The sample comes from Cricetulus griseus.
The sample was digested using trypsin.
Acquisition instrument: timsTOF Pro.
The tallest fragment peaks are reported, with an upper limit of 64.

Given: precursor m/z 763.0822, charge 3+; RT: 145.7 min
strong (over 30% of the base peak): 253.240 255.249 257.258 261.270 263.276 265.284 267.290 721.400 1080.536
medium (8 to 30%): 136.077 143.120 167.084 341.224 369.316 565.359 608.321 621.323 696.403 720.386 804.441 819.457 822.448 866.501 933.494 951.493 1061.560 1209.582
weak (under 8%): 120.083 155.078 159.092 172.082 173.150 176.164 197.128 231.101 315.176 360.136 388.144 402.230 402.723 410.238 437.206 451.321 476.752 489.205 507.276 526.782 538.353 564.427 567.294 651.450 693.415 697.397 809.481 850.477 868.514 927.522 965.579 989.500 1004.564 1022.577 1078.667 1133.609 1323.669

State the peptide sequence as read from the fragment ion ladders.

Since the precursor at m/z 763.0822 has charge 3+, its neutral mass is 2286.225 Da.

The y-ion series, read from the C-terminus, with a start of 19.018 (water plus a proton):
y1 451.321: +432.303 = K(+304.21)
y2 565.359: +114.038 = N
y3 696.403: +131.044 = M
y4 809.481: +113.078 = L/I
y5 866.501: +57.020 = G
y6 965.579: +99.078 = V
y7 1078.667: +113.088 = L/I
From the end of the y ladder to the whole peptide (MH+): 1208.57 = residues not identified by this step

Stepping through the b ions from the N-terminus, beginning from a proton (1.007):
b2 507.276: +506.269 = a gap that could be A + M, or D + S, after taking off the terminal +304.21
b3 608.321: +101.045 = T
b4 721.400: +113.079 = L/I
b5 822.448: +101.048 = T
b6 951.493: +129.045 = E
b7 1080.536: +129.043 = E
b8 1209.582: +129.046 = E

That gives <506.269>TLTEEELVGLMNK(tmtpro); these steps do not settle the rest. Mass does not tell L from I, so L stands for either.

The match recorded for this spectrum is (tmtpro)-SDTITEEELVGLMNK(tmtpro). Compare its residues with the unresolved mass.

506.269 Da is (tmtpro)-SD, whose residues add up to 506.266.
Peptide mass: 2286.227 Da (calculated).

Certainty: 99%
Labelled peaks:
721.40 b4
1080.54 b7
822.45 b5
608.32 b3
933.49 b6-H2O
565.36 y2
866.50 y5
951.49 b6
696.40 y3
804.44 b5-H2O
1209.58 b8
507.28 b2
965.58 y6
809.48 y4
451.32 y1
1078.67 y7